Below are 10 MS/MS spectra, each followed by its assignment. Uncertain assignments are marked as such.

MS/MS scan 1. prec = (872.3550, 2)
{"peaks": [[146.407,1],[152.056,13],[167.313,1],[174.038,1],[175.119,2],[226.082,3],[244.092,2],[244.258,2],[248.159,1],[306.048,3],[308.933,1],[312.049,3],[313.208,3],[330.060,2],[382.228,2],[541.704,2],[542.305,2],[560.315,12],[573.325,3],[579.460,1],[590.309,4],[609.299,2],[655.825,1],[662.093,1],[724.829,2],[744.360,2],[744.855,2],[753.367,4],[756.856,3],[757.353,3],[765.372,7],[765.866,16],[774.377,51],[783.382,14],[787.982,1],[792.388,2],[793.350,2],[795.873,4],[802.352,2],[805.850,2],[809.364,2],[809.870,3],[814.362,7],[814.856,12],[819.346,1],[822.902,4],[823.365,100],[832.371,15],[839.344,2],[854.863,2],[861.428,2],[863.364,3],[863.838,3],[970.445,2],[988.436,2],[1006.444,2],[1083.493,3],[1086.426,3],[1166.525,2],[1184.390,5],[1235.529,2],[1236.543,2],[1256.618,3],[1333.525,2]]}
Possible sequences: no reliable match
Precursor neutral mass: 1742.695 Da

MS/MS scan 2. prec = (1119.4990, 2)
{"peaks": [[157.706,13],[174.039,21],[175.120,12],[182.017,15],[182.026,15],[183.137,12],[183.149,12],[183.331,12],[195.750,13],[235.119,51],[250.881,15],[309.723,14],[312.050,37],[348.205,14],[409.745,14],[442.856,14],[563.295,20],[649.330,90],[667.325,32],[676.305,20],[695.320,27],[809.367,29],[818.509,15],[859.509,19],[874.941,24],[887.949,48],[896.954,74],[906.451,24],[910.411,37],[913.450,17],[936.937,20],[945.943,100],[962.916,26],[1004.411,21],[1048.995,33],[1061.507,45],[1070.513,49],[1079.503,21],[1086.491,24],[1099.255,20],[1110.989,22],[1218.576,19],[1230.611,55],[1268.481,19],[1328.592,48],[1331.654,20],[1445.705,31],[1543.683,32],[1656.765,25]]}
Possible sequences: not identified
Precursor neutral mass: 2236.983 Da

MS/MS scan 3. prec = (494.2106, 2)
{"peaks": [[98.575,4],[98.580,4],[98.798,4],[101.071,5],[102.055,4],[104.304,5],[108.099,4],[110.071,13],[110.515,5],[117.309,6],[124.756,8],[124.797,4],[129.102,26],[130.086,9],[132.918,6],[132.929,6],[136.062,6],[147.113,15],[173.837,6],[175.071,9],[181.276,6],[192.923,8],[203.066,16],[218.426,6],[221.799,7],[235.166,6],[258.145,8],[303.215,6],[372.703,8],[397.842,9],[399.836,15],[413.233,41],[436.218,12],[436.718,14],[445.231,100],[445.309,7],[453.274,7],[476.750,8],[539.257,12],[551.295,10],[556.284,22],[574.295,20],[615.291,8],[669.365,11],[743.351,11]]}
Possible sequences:
- SDLSS[Phospho]DRK, probability 0.65
- SDLS[Phospho]SDRK, probability 0.35
The site of the modification is ambiguous.
Precursor neutral mass: 986.407 Da
Labelled peaks for the first candidate:
  129.102 y1-H2O
  130.086 y1-NH3
  147.113 y1
  175.071 a2
  203.066 b2
  303.215 y2
  445.231 parent-H3PO4(2+)
  574.295 y5-H3PO4
  743.351 b7-H3PO4

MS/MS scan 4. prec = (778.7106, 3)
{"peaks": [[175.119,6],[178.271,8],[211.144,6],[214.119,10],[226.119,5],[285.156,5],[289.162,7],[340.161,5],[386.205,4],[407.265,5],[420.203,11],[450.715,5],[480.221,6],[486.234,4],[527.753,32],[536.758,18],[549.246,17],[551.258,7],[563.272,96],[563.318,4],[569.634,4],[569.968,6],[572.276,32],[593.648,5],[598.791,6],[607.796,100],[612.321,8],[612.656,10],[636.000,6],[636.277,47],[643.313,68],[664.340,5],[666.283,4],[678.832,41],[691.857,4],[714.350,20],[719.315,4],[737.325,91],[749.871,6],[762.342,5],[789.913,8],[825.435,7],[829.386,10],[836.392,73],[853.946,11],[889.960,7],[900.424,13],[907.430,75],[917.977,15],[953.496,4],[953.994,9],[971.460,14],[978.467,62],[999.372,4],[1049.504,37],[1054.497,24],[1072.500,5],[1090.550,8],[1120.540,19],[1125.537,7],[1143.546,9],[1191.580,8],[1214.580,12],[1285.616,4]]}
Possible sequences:
- LPPVSS[Phospho]PAAATAAAAAAVTSEMNR, probability 0.70
- LPPVS[Phospho]SPAAATAAAAAAVTSEMNR, probability 0.25
The site of the modification is ambiguous.
Precursor neutral mass: 2333.110 Da
Labelled peaks for the first candidate:
  175.119 y1
  211.144 b2
  214.119 AAA internal
  285.156 AAAA internal
  289.162 y2
  407.265 b4
  420.203 y3
  549.246 y4
  563.318 b6-H3PO4
  636.277 y5
  719.315 y6-H2O
  737.325 y6
  829.386 b8
  836.392 y7
  900.424 b9
  907.430 y8
  971.460 b10
  978.467 y9
  1049.504 y10
  1054.497 b11-H2O
  1072.500 b11
  1120.540 y11
  1125.537 b12-H2O
  1143.546 b12
  1191.580 y12
  1214.580 b13
  1285.616 b14

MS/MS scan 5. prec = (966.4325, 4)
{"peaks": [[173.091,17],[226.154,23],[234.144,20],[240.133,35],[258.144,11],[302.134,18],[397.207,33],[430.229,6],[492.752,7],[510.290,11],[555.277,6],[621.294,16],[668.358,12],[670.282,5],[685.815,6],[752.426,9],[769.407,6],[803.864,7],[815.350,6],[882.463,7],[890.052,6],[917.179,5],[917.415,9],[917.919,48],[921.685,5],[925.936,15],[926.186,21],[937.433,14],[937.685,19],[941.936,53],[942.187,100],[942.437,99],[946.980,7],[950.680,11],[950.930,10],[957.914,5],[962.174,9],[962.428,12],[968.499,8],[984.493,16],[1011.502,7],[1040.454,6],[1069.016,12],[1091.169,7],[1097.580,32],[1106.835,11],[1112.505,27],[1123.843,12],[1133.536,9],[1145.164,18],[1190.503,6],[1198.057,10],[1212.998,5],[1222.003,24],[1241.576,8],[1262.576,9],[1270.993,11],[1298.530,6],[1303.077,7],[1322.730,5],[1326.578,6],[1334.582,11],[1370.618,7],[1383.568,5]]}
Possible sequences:
- TAEKPLETNLPKPETNEEDEEEGS[Phospho]M[Oxidation]SENKIYSK, probability 0.90
- TAEKPLETNLPKPETNEEDEEEGSM[Oxidation]S[Phospho]ENKIYSK, probability 0.05
The site of the modification is ambiguous.
Formula: C158H253N40O68PS
Matched intensity: 72%
Precursor neutral mass: 3861.701 Da
Labelled peaks for the first candidate:
  173.091 b2
  226.154 KP internal
  234.144 y2
  240.133 EK-H2O internal
  258.144 EK internal
  302.134 b3
  397.207 y3
  430.229 b4
  492.752 b9(2+)
  510.290 y4
  555.277 PLETN internal
  621.294 y11-H3PO4(2+)
  668.358 PLETNL internal
  670.282 y11(2+)
  685.815 y12-H3PO4(2+)
  752.426 y6
  769.407 b7
  882.463 b16(2+)
  941.936 parent-H3PO4(4+)
  942.187 parent-H3PO4(4+) 13C
  942.437 parent-H3PO4(4+) 13C2
  946.980 b17(2+)
  962.174 parent-NH3(4+)
  962.428 parent-NH3(4+) 13C
  968.499 y8
  984.493 b9
  1011.502 b18(2+)
  1069.016 b19(2+)
  1097.580 b10
  1133.536 b20(2+)
  1145.164 y29(3+)
  1198.057 b21(2+)
  1222.003 y21-H3PO4(2+)
  1241.576 y11-H3PO4
  1262.576 b22(2+)
  1270.993 y21(2+)
  1322.730 b12
  1334.582 y23-H3PO4(2+)
  1370.618 y12-H3PO4
  1383.568 y23(2+)

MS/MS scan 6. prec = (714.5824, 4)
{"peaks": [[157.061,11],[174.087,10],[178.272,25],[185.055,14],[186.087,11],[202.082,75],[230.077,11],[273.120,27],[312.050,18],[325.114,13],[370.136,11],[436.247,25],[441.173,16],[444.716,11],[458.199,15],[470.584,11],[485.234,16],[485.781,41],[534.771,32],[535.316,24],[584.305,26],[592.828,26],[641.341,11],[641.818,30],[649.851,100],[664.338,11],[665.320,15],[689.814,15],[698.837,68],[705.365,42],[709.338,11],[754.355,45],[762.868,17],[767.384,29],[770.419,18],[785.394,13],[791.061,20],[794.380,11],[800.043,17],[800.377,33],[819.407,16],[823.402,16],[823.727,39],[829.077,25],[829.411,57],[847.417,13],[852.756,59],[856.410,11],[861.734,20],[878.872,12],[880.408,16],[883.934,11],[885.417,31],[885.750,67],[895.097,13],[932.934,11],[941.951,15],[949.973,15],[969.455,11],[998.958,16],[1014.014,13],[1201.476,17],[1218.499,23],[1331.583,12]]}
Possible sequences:
- SNANASWKDDELQNDVVGSAAGKRS[Phospho]R, probability 0.55
- SNANASWKDDELQNDVVGS[Phospho]AAGKRSR, probability 0.40
The site of the modification is ambiguous.
Precursor neutral mass: 2854.300 Da
Labelled peaks for the first candidate:
  174.087 a2
  185.055 b2-NH3
  186.087 NA internal
  202.082 b2
  230.077 ND internal
  273.120 b3
  370.136 b4-NH3
  436.247 y9-H3PO4(2+)
  441.173 b5-NH3
  458.199 b5
  485.234 y9(2+)
  485.781 y10-H3PO4(2+)
  534.771 y10(2+)
  535.316 y11-H3PO4(2+)
  584.305 y11(2+)
  592.828 y12-H3PO4(2+)
  641.818 y12(2+)
  649.851 y13-H3PO4(2+)
  665.320 y5-H2O
  698.837 y13(2+)
  762.868 y14(2+)
  770.419 y15-H3PO4(2+)
  800.043 y21(3+)
  800.377 y21(3+) 13C
  819.407 y15(2+)
  823.727 y22(3+)
  861.734 y23(3+)
  883.934 y16(2+)
  885.417 y24(3+)
  885.750 y24(3+) 13C
  932.934 y17-NH3(2+)
  949.973 y18-H3PO4(2+)
  969.455 y9
  998.958 y18(2+)
  1014.014 y19-H3PO4(2+)
  1201.476 b11-NH3
  1218.499 b11
  1331.583 b12

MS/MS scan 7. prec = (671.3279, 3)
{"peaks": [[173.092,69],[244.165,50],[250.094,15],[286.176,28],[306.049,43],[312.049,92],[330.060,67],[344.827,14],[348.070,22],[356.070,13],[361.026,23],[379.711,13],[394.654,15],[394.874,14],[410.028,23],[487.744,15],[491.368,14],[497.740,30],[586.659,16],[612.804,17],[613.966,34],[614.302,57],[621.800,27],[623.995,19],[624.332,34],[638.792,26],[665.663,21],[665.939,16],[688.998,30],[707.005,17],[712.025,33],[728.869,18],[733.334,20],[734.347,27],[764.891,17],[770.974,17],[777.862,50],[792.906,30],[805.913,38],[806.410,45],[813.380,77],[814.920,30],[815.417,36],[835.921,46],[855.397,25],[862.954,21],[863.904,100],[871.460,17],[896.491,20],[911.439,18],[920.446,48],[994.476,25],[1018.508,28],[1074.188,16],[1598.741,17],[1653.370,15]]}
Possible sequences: unknown
Precursor neutral mass: 2010.962 Da

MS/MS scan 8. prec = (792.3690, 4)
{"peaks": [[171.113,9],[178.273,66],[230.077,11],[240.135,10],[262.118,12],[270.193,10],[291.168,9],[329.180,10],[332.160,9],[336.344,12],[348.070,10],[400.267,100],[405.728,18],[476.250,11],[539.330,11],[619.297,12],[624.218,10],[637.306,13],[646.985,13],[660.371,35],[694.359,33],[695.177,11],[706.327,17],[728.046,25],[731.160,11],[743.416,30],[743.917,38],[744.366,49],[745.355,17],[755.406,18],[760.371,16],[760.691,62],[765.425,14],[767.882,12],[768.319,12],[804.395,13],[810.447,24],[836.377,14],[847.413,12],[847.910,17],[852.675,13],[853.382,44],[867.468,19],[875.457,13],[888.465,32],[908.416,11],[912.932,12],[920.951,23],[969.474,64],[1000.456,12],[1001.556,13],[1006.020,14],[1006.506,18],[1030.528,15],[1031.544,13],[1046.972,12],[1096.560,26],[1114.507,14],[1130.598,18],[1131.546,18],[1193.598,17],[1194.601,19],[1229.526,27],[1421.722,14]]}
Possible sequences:
- RLS[Phospho]SLSEFNDPFSNAEVYYGPPTDPRK, probability 0.80
- RLSS[Phospho]LSEFNDPFSNAEVYYGPPTDPRK, probability 0.15
The site of the modification is ambiguous.
Precursor neutral mass: 3165.447 Da
Labelled peaks for the first candidate:
  230.077 ND internal
  262.118 FN internal
  270.193 b2
  332.160 PFS internal
  400.267 y3
  405.728 y7(2+)
  539.330 b5-H3PO4
  619.297 b5-H2O
  637.306 b5
  706.327 b6-H2O
  755.406 b7-H3PO4
  767.882 parent-H3PO4(4+)
  810.447 y7
  847.413 y15(2+)
  847.910 y15(2+) 13C
  853.382 b7
  867.468 y8
  920.951 y16(2+)
  969.474 y17(2+)
  1000.456 b8
  1030.528 y9
  1031.544 y9 13C
  1114.507 b9
  1131.546 b10-H3PO4
  1193.598 y10
  1194.601 y10 13C
  1229.526 b10
  1421.722 y12

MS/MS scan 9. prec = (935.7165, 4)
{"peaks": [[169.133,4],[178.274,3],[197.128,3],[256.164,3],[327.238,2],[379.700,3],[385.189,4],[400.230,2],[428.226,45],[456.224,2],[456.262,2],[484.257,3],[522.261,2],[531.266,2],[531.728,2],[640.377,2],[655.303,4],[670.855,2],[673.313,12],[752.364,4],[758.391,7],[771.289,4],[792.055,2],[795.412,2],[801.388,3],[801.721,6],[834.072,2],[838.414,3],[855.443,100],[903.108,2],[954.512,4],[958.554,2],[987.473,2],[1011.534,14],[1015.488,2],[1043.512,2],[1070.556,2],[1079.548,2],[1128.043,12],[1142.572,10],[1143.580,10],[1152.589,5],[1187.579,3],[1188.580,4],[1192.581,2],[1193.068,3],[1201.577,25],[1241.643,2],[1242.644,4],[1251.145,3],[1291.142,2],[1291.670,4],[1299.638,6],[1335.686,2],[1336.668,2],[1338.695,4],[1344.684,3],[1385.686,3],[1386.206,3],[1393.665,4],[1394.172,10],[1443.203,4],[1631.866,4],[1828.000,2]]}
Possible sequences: unknown
Precursor neutral mass: 3738.837 Da

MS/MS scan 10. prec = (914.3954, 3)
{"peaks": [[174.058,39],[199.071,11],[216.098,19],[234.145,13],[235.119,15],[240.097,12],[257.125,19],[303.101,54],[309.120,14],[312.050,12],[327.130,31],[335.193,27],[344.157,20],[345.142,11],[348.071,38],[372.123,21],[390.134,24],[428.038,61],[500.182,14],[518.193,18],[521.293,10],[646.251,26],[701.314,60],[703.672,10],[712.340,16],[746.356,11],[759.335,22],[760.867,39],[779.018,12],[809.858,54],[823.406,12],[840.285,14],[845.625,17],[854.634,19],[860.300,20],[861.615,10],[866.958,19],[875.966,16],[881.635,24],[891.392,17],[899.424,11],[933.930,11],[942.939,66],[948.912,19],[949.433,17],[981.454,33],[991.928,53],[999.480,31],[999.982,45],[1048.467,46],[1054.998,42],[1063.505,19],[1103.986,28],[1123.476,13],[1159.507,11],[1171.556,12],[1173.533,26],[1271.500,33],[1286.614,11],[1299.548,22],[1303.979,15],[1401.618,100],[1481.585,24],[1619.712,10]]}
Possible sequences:
- [Acetyl]-MESQQLSNYPHISHGS[Phospho]AC[Carbamidomethyl]ASVTSK, probability 0.90
- [Acetyl]-MESQQLSNYPHIS[Phospho]HGSAC[Carbamidomethyl]ASVTSK, probability 0.05
The site of the modification is ambiguous.
Formula: C110H174N33O43PS2
Matched intensity: 57%
Precursor neutral mass: 2740.164 Da
Labelled peaks for the first candidate:
  174.058 b1
  216.098 SQ internal
  234.145 y2
  235.119 PH internal
  257.125 QQ internal
  303.101 b2
  327.130 ESQ-H2O internal
  335.193 y3
  344.157 SQQ internal
  345.142 ESQ internal
  372.123 b3-H2O
  390.134 b3
  500.182 b4-H2O
  518.193 b4
  521.293 y5
  646.251 b5
  712.340 y14-H3PO4(2+)
  759.335 b6
  760.867 y15-H3PO4(2+)
  809.858 y15(2+)
  823.406 y8
  891.392 y16(2+)
  899.424 y17-H3PO4(2+)
  942.939 y18-H3PO4(2+)
  949.433 y10-H3PO4
  991.928 y18(2+)
  999.480 y19-H3PO4(2+)
  999.982 y19-H3PO4(2+) 13C
  1048.467 y19(2+)
  1063.505 y20-H3PO4(2+)
  1103.986 y20-NH3(2+)
  1123.476 b9
  1173.533 y12-H3PO4
  1271.500 y12
  1286.614 y13-H3PO4

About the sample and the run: The study's record names Saccharomyces cerevisiae and Homo sapiens. MS used: Orbitrap Fusion Lumos.